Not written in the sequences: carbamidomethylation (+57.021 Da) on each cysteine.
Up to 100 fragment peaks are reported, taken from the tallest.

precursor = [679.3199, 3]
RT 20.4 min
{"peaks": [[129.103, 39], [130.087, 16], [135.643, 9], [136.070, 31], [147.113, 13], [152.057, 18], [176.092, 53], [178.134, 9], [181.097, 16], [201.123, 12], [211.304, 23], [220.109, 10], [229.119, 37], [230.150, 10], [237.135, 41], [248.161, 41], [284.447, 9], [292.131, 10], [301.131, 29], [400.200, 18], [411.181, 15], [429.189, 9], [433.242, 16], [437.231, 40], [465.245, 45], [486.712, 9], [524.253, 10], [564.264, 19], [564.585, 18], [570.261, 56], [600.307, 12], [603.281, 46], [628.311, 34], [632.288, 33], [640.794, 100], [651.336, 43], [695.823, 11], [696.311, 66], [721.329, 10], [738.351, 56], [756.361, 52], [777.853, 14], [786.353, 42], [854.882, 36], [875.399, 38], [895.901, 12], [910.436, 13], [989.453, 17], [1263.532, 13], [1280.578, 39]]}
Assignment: LDVHYQPGHNHSSMGQTK
Match probability: 99%
PTMs: none
Elemental formula: C86H130N28O28S
Calculated monoisotopic mass: 2034.9330 Da
Mass error: +2.4 ppm
Share of listed intensity explained: 76%
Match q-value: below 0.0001
Measured neutral mass: 2034.938 Da
Ions assigned: 147.113: y1, 248.161: y2, 433.242: y4, 738.351: y7, 875.399: y8, 989.453: y9, 1280.578: y12, 640.794: y12 2+, 786.353: y14 2+, 854.882: y15 2+, 570.261: y15 3+, 603.281: y16 3+, 229.119: b2, 465.245: b4, 628.311: b5, 756.361: b6, 910.436: b8, 524.253: b9 2+, 129.103: y1-H2O, 130.087: y1-NH3, 230.150: y2-H2O, 721.329: y7-NH3, 486.712: y9-NH3 2+, 1263.532: y12-NH3, 632.288: y12-NH3 2+, 695.823: y13-H2O 2+, 696.311: y13-NH3 2+, 777.853: y14-NH3 2+, 895.901: y16-NH3 2+, 201.123: a2, 237.135: internal-VH, 292.131: internal-YQ, 301.131: internal-HY, 400.200: internal-VHY, 429.189: internal-HYQ

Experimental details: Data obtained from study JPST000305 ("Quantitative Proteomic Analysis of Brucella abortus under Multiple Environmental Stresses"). The origin of the sample is Brucella abortus. Recorded for this sample: strain: 104-M; material: cells. Digestion of the proteins employed trypsin. For these measurements the instrument was Q Exactive.